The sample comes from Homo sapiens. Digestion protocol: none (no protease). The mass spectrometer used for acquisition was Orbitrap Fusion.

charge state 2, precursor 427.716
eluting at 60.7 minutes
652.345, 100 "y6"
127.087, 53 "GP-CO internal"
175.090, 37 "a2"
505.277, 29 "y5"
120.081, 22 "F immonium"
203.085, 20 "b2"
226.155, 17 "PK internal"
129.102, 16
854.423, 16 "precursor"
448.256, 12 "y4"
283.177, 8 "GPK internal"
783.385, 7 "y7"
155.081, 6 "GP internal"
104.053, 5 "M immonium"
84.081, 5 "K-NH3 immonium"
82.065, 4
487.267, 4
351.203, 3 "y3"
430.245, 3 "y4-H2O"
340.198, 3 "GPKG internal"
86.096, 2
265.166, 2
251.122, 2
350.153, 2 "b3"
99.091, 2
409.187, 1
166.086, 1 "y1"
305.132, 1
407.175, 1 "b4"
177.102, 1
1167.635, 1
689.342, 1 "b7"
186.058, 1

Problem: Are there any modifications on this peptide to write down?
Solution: The answer is no.

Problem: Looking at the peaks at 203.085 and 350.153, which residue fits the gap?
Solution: Difference 147.068, in line with phenylalanine (F) (residue mass 147.068).

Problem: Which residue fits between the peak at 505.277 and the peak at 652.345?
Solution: The separation is 147.068, consistent with phenylalanine (F) at residue mass 147.068.

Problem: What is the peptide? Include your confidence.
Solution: AMFGPKGF [99%]

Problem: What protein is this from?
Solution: Cysteine-rich protein 1 (CRIP1, P50238), residues 59 to 66.

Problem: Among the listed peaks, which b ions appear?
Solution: b2, b3, b4 and b7.